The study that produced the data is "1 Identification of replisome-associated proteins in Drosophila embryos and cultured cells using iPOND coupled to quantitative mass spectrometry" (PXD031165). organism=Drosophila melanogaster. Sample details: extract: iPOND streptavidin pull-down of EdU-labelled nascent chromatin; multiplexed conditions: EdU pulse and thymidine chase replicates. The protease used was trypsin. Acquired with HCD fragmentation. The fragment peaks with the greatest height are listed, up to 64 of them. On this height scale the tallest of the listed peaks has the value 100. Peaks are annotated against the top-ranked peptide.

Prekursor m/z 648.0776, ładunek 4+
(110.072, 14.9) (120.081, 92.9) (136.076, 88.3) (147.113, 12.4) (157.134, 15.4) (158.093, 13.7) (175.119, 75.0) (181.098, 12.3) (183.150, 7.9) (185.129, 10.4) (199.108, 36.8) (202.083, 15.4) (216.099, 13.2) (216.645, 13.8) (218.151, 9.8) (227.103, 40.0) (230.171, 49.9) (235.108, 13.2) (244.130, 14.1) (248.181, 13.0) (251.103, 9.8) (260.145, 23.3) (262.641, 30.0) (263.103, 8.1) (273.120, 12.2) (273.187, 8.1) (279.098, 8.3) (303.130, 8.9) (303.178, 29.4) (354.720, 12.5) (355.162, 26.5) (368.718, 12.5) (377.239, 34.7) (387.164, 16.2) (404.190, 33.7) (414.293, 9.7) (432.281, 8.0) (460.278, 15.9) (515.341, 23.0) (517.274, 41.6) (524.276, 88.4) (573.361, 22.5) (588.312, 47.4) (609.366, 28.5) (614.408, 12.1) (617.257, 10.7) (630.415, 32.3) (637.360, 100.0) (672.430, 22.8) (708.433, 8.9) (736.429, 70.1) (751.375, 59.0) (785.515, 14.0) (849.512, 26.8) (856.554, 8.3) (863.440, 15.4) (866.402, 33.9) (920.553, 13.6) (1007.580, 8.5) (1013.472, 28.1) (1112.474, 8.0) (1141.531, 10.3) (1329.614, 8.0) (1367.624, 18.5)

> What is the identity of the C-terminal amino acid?
R, that is, arginine.

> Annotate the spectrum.
175.119 = y1; 404.190 = y3; 517.274 = y4; 588.312 = y5; 751.375 = y6; 866.402 = y7; 1013.472 = y8; 1141.531 = y9; 1367.624 = y11; 377.239 = b1; 524.276 = b2; 637.360 = b3; 736.429 = b4; 849.512 = b5; 920.553 = b6; 1007.580 = b7; 158.093 = y1-NH3; 273.120 = y2-NH3; 387.164 = y3-NH3; 460.278 = b2-CH4SO; 573.361 = b3-CH4SO; 672.430 = b4-CH4SO; 785.515 = b5-CH4SO; 856.554 = b6-CH4SO; 609.366 = a3; 708.433 = a4; 157.134 = internal LA-CO; 181.098 = internal TP-H2O; 185.129 = internal LA; 199.108 = internal TP; 202.083 = internal SN; 216.099 = internal NT; 227.103 = internal PE; 235.108 = internal YA; 251.103 = internal DY-CO; 263.103 = internal FD; 279.098 = internal DY; 303.130 = internal SNT; 355.162 = internal PEQ; 617.257 = internal PEQFD; 120.081 = immonium F; 136.076 = immonium Y; 230.171 = intact tag

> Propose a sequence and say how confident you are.
[TMT6plex]-FM[Oxidation]LVLASNTPEQFDYAINDR
Assignment confidence: 0.99

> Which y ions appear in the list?
y1, y3, y4, y5, y6, y7, y8, y9 and y11.

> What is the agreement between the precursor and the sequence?
With a calculated m/z of 648.0769, the error comes to +1.1 ppm.

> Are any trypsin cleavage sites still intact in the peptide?
None.